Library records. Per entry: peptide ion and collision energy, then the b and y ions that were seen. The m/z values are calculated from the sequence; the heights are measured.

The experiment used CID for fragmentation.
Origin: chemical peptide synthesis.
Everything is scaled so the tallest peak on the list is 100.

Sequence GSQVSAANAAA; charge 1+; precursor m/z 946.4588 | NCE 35
488.2463; 1 y(6)
530.2569; 8 b(6)
575.2784; 7 y(7)
601.2940; 13 b(7)
674.3468; 3 y(8)
715.3369; 12 b(8)
786.3741; 67 b(9)
802.4053; 1 y(9)
857.4112; 100 b(10)

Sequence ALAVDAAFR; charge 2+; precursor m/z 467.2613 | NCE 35
175.1190; 3 y(1)
185.1284; 34 b(2)
256.1656; 26 b(3)
322.1874; 11 y(2)
355.2340; 26 b(4)
375.2007; 8 y(7)++
393.2245; 11 y(3)
431.7427; 4 y(8)++
541.2980; 6 b(6)
579.2885; 67 y(5)
612.3351; 8 b(7)
678.3569; 40 y(6)
749.3940; 100 y(7)
759.4036; 3 b(8)

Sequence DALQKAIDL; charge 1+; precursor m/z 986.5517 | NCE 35
300.1554; 5 b(3)
428.2140; 14 b(4)
556.3090; 16 b(5)
559.3450; 14 y(5)
627.3461; 51 b(6)
687.4036; 5 y(6)
740.4301; 100 b(7)
800.4876; 5 y(7)
855.4570; 82 b(8)
871.5247; 16 y(8)